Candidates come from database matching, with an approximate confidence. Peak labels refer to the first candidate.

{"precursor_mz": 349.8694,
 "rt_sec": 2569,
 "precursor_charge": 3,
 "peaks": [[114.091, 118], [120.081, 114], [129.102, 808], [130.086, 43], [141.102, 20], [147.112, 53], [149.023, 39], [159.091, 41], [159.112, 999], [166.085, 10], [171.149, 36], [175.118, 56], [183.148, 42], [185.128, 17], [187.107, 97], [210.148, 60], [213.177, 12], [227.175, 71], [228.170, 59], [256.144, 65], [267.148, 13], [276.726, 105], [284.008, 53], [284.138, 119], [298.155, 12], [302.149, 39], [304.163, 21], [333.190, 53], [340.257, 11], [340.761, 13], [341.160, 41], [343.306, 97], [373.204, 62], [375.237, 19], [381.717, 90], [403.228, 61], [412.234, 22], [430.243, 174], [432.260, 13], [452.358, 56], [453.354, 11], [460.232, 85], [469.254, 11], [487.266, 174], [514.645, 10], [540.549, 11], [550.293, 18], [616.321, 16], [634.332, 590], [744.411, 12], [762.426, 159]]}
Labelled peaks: {"120.081": "F immonium", "129.102": "y1-H2O", "130.086": "y1-NH3", "147.112": "y1", "159.091": "W immonium", "159.112": "a2", "187.107": "b2", "228.170": "internal VK", "256.144": "internal PW-CO", "284.138": "internal PW", "302.149": "internal FGP", "333.190": "y2", "341.160": "internal GPW", "373.204": "y6-NH3^2", "375.237": "internal VKF", "381.717": "y6^2", "412.234": "y3-H2O", "430.243": "y3", "432.260": "internal VKFG", "469.254": "y4-H2O", "487.266": "y4", "634.332": "y5", "762.426": "y6"}
ID: SVVKFGPWK (almost certain, 99%)
Explained intensity: 78%
Bonds covered: 7 of 8
Taxon: Homo sapiens
Measured neutral mass: 1046.586 Da
Stretches of unproven order: S1-V2

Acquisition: Sample organism: Homo sapiens. The proteins were cleaved with trypsin. The method of fragmentation was HCD.